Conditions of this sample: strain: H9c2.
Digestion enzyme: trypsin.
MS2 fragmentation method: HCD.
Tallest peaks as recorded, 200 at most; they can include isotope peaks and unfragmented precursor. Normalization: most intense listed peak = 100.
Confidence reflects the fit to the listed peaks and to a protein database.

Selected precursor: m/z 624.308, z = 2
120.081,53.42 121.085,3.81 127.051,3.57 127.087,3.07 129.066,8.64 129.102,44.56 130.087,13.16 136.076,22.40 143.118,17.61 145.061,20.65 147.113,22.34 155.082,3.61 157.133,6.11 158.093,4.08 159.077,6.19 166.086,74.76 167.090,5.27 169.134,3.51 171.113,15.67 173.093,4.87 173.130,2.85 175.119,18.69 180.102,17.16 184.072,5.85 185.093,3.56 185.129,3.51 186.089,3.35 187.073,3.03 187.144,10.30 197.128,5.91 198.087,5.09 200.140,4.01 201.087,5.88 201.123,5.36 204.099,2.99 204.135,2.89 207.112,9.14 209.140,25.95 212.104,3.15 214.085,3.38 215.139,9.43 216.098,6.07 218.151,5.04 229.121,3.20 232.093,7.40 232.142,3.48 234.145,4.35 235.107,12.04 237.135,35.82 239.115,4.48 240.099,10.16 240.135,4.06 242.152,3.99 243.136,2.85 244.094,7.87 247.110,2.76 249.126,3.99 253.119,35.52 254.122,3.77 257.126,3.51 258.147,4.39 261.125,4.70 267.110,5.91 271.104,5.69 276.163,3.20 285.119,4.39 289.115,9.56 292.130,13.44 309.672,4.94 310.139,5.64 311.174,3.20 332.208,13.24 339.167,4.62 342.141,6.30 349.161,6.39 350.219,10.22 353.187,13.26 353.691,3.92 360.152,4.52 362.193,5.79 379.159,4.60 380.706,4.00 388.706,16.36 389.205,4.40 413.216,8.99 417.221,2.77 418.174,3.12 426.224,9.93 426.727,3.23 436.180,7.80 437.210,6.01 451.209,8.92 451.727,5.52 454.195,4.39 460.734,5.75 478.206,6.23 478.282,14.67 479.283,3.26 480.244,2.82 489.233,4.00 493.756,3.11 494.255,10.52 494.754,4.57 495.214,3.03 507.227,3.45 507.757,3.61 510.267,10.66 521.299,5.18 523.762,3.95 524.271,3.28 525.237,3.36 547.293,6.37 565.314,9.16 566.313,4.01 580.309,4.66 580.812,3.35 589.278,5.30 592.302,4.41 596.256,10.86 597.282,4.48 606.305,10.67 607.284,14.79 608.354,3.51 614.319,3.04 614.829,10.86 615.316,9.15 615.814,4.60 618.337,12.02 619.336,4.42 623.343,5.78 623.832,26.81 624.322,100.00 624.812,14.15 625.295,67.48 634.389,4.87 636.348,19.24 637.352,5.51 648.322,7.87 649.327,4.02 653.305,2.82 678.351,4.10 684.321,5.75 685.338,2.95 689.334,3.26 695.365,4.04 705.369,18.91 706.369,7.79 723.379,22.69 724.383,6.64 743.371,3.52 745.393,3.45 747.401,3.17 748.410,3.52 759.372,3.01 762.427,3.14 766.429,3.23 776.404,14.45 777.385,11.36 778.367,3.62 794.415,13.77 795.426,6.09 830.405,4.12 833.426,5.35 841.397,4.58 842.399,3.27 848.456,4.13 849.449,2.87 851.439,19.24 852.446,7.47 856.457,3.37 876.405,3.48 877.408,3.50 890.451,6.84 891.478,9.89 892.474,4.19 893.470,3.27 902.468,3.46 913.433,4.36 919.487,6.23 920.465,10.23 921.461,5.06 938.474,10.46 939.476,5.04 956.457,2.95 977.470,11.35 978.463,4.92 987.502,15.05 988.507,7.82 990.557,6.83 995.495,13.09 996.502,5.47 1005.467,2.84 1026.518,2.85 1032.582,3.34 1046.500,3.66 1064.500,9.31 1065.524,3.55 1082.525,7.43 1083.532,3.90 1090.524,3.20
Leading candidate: HVLQSASAGSGSF
Confidence: 99%
Formula: C53H82N16O19 | Intensity explained: 42% | Bond coverage: 11 of 12 | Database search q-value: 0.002 | Peptide ends: one end was not made by the enzyme
What each peak is: 166.086 = y_1, 120.081 = F immonium, 237.135 = b_2, 253.119 = y_2, 209.140 = a_2, 723.379 = b_7, 145.061 = GS internal, 636.348 = b_6, 851.439 = b_9, 705.369 = b_7-H2O, 388.706 = b_8-H2O²⁺, 478.282 = b_4, 776.404 = b_8-H2O, 794.415 = b_8, 292.130 = y_3-H2O, 353.187 = b_7-H2O²⁺, 332.208 = b_3-H2O, 995.495 = b_11, 235.107 = y_2-H2O, 618.337 = b_6-H2O, 777.385 = b_8-NH3, 938.474 = b_10, 920.465 = b_10-H2O, 350.219 = b_3, 426.224 = b_9²⁺, 289.115 = GSGS internal, 565.314 = b_5, 129.066 = AG internal, 436.180 = y_5-H2O, 706.369 = b_7-H2O isotope, 852.446 = b_9 isotope, 1082.525 = b_12, 232.093 = SGS internal, 724.383 = b_7 isotope, 547.293 = b_5-H2O, 159.077 = SA internal, 216.098 = QS internal, 362.193 = b_7²⁺, 460.734 = b_10-H2O²⁺, 310.139 = y_3, 637.352 = b_6 isotope, 996.502 = b_11 isotope, 833.426 = b_9-H2O, 167.090 = y_1 isotope, 198.087 = QS-H2O internal, 921.461 = b_10-H2O isotope, 939.476 = b_10 isotope, 309.672 = b_6-H2O²⁺, 379.159 = y_4-H2O, 619.336 = b_6-H2O isotope, 389.205 = b_8-H2O²⁺ isotope, 454.195 = y_5, 566.313 = b_5 isotope, 242.152 = LQ internal, 353.691 = b_7-H2O²⁺ isotope, 1083.532 = b_12 isotope, 121.085 = F immonium isotope, 254.122 = y_2 isotope, 127.051 = GS-H2O internal, 608.354 = a_6, 507.227 = y_6-H2O, 525.237 = y_6, 479.283 = b_4 isotope, 426.727 = b_9²⁺ isotope, 417.221 = b_9-H2O²⁺